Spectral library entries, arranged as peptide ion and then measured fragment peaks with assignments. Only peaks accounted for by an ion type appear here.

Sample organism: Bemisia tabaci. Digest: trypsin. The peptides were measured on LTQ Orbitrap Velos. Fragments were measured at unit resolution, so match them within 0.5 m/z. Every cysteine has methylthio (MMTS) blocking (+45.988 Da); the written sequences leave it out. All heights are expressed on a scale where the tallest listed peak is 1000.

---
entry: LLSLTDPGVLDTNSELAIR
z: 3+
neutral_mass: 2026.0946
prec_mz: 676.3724
ions:
  - {mz: 472.48, intensity: 167, label: "y4"}
  - {mz: 528.39, intensity: 92, label: "b5"}
  - {mz: 562.85, intensity: 82, label: "b11++"}
  - {mz: 566.31, intensity: 195, label: "y10++"}
  - {mz: 613.42, intensity: 194, label: "b12++"}
  - {mz: 625.36, intensity: 119, label: "b6-H2O"}
  - {mz: 643.42, intensity: 225, label: "b6"}
  - {mz: 661.46, intensity: 213, label: "b13-H2O++"}
  - {mz: 688.45, intensity: 204, label: "y6"}
  - {mz: 692.80, intensity: 233, label: "y13++"}
  - {mz: 713.77, intensity: 106, label: "b14++"}
  - {mz: 769.46, intensity: 120, label: "a8 or b15-H2O++"}
  - {mz: 778.34, intensity: 77, label: "b15++"}
  - {mz: 784.45, intensity: 128, label: "y7-H2O"}
  - {mz: 797.54, intensity: 92, label: "b8"}
  - {mz: 800.89, intensity: 162, label: "y15++"}
  - {mz: 802.46, intensity: 215, label: "y7"}
  - {mz: 835.07, intensity: 339, label: "b16++"}
  - {mz: 848.57, intensity: 151, label: "y16-H2O++"}
  - {mz: 870.51, intensity: 748, label: "b17++"}
  - {mz: 892.04, intensity: 1000, label: "y17-H2O++"}
  - {mz: 896.55, intensity: 392, label: "b9"}
  - {mz: 901.06, intensity: 444, label: "y17++"}
  - {mz: 903.54, intensity: 126, label: "y8"}
  - {mz: 927.10, intensity: 791, label: "b18++"}
  - {mz: 1009.54, intensity: 153, label: "b10"}
Confidence: firm

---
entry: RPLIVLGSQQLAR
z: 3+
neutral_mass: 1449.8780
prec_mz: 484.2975
ions:
  - {mz: 175.10, intensity: 125, label: "y1"}
  - {mz: 244.29, intensity: 129, label: "y4++"}
  - {mz: 246.28, intensity: 265, label: "y2"}
  - {mz: 347.11, intensity: 524, label: "b6++"}
  - {mz: 375.58, intensity: 405, label: "b7++"}
  - {mz: 380.55, intensity: 296, label: "y7++"}
  - {mz: 418.87, intensity: 302, label: "b8++"}
  - {mz: 436.98, intensity: 294, label: "y8++"}
  - {mz: 546.82, intensity: 570, label: "b10++"}
  - {mz: 579.37, intensity: 1000, label: "b5"}
  - {mz: 580.36, intensity: 158, label: "b5 isotope"}
  - {mz: 603.42, intensity: 952, label: "b11++"}
  - {mz: 615.27, intensity: 210, label: "y5"}
  - {mz: 638.95, intensity: 621, label: "b12++"}
  - {mz: 692.47, intensity: 494, label: "b6"}
  - {mz: 702.48, intensity: 236, label: "y6"}
  - {mz: 749.46, intensity: 221, label: "b7"}
  - {mz: 759.38, intensity: 413, label: "y7"}
Confidence: firm

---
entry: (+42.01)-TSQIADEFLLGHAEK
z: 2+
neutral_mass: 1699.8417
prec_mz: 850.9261
ions:
  - {mz: 472.30, intensity: 550, label: "b4"}
  - {mz: 541.22, intensity: 731, label: "y5"}
  - {mz: 542.27, intensity: 281, label: "y5 isotope"}
  - {mz: 543.22, intensity: 218, label: "b5"}
  - {mz: 654.35, intensity: 537, label: "y6"}
  - {mz: 655.42, intensity: 156, label: "y6 isotope"}
  - {mz: 671.93, intensity: 150, label: "y12++"}
  - {mz: 767.42, intensity: 346, label: "y7"}
  - {mz: 768.45, intensity: 171, label: "y7 isotope"}
  - {mz: 779.56, intensity: 336, label: "y14++"}
  - {mz: 787.28, intensity: 253, label: "b7"}
  - {mz: 788.31, intensity: 113, label: "b7 isotope"}
  - {mz: 842.03, intensity: 588, label: "p-H2O++"}
  - {mz: 914.43, intensity: 311, label: "y8"}
  - {mz: 915.40, intensity: 185, label: "y8 isotope"}
  - {mz: 934.30, intensity: 375, label: "b8"}
  - {mz: 935.36, intensity: 237, label: "b8 isotope"}
  - {mz: 1043.44, intensity: 409, label: "y9"}
  - {mz: 1044.39, intensity: 280, label: "y9 isotope"}
  - {mz: 1047.40, intensity: 311, label: "b9"}
  - {mz: 1048.38, intensity: 98, label: "b9 isotope"}
  - {mz: 1158.43, intensity: 653, label: "y10"}
  - {mz: 1159.51, intensity: 460, label: "y10 isotope"}
  - {mz: 1211.49, intensity: 125, label: "y11-H2O"}
  - {mz: 1212.41, intensity: 86, label: "y11-H2O isotope"}
  - {mz: 1229.46, intensity: 1000, label: "y11"}
  - {mz: 1230.43, intensity: 792, label: "y11 isotope"}
  - {mz: 1342.59, intensity: 278, label: "y12"}
  - {mz: 1343.56, intensity: 113, label: "y12 isotope"}
  - {mz: 1425.53, intensity: 136, label: "b13"}
Confidence: firm

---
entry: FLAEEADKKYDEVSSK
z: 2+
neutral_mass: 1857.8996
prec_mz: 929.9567
ions:
  - {mz: 531.24, intensity: 113, label: "y5-H2O"}
  - {mz: 549.26, intensity: 417, label: "y5"}
  - {mz: 550.26, intensity: 91, label: "y5 isotope"}
  - {mz: 590.30, intensity: 98, label: "b5"}
  - {mz: 661.37, intensity: 93, label: "b6"}
  - {mz: 664.34, intensity: 196, label: "y6"}
  - {mz: 665.35, intensity: 66, label: "y6 isotope"}
  - {mz: 690.86, intensity: 73, label: "y12-H2O++"}
  - {mz: 699.98, intensity: 166, label: "y12++"}
  - {mz: 755.24, intensity: 71, label: "y13-H2O++"}
  - {mz: 764.54, intensity: 183, label: "y13++"}
  - {mz: 770.01, intensity: 90, label: "b13++"}
  - {mz: 776.37, intensity: 369, label: "b7"}
  - {mz: 777.36, intensity: 120, label: "b7 isotope"}
  - {mz: 800.00, intensity: 675, label: "y14++"}
  - {mz: 813.51, intensity: 82, label: "b14++"}
  - {mz: 827.34, intensity: 447, label: "y7"}
  - {mz: 828.39, intensity: 149, label: "y7 isotope"}
  - {mz: 856.69, intensity: 207, label: "y15++ or b15++"}
  - {mz: 904.26, intensity: 151, label: "b8"}
  - {mz: 905.38, intensity: 68, label: "b8 isotope"}
  - {mz: 921.05, intensity: 1000, label: "p-H2O++"}
  - {mz: 955.35, intensity: 434, label: "y8"}
  - {mz: 956.35, intensity: 248, label: "y8 isotope"}
  - {mz: 1032.32, intensity: 215, label: "b9"}
  - {mz: 1033.37, intensity: 122, label: "b9 isotope"}
  - {mz: 1065.34, intensity: 87, label: "y9-H2O"}
  - {mz: 1083.40, intensity: 936, label: "y9"}
  - {mz: 1084.40, intensity: 458, label: "y9 isotope"}
  - {mz: 1177.41, intensity: 82, label: "b10-H2O"}
  - {mz: 1195.41, intensity: 96, label: "b10"}
  - {mz: 1196.41, intensity: 75, label: "b10 isotope"}
  - {mz: 1198.43, intensity: 238, label: "y10"}
  - {mz: 1199.41, intensity: 169, label: "y10 isotope"}
  - {mz: 1269.45, intensity: 311, label: "y11"}
  - {mz: 1270.45, intensity: 196, label: "y11 isotope"}
  - {mz: 1310.44, intensity: 497, label: "b11"}
  - {mz: 1311.43, intensity: 342, label: "b11 isotope"}
  - {mz: 1398.45, intensity: 175, label: "y12"}
  - {mz: 1399.53, intensity: 144, label: "y12 isotope"}
  - {mz: 1439.41, intensity: 142, label: "b12"}
  - {mz: 1440.46, intensity: 113, label: "b12 isotope"}
  - {mz: 1527.54, intensity: 62, label: "y13"}
  - {mz: 1538.49, intensity: 363, label: "b13"}
  - {mz: 1539.51, intensity: 245, label: "b13 isotope"}
  - {mz: 1598.50, intensity: 89, label: "y14"}
  - {mz: 1599.47, intensity: 75, label: "y14 isotope"}
Confidence: firm